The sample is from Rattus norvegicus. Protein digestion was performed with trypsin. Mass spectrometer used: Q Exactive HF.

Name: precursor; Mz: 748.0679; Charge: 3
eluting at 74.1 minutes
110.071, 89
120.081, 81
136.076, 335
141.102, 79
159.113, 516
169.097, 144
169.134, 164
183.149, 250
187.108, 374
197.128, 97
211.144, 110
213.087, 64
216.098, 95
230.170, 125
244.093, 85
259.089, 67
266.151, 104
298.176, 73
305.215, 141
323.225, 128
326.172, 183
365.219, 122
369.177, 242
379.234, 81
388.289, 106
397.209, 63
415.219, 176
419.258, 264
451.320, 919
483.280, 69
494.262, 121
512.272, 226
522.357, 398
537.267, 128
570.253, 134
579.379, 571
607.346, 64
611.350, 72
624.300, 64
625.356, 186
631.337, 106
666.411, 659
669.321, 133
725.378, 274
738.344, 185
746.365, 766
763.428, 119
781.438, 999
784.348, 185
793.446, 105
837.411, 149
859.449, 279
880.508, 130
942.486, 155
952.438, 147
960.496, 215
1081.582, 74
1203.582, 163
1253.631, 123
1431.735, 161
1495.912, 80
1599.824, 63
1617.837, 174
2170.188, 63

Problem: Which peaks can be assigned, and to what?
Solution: 781.438 is y5 | 451.320 is y1 | 666.411 is y4 | 579.379 is y3 | 159.113 is a2 | 522.357 is y2 | 187.108 is b2 | 725.378 is y12++ | 183.149 is internal PI-CO | 369.177 is internal PVGD | 512.272 is b5 | 625.356 is b6 | 326.172 is internal IDP | 415.219 is b4 | 1617.837 is y14 | 169.134 is internal PV-CO | 1431.735 is y12-H2O | 169.097 is b2-H2O | 305.215 is cleaved tag | 570.253 is internal PVGDSN | 880.508 is y6 | 537.267 is internal PAPVGD | 1253.631 is y10 | 365.219 is internal PAPV | 494.262 is b5-H2O | 763.428 is y5-H2O | 211.144 is internal PI | 793.446 is b8 | 266.151 is internal PAP | 197.128 is internal PV | 216.098 is internal SGA | 379.234 is internal PIPA | 1081.582 is y8 | 213.087 is internal DP | 607.346 is b6-H2O | 397.209 is b4-H2O | 1599.824 is y14-H2O

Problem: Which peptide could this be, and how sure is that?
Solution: SVIDPIPAPVGDSNVDSGAK(+304.21) (0.99)

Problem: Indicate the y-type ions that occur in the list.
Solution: y1, y2, y3, y4, y5, y6, y8, y10, y12 and y14.

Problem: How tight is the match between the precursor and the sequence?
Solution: m/z (calc) = 748.0677; error = +0.2 ppm.

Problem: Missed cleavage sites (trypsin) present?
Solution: Missed sites: 0.

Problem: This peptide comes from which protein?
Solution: Serine/threonine-protein kinase PAK 2 (Pak2, Q64303), residues 197 to 216.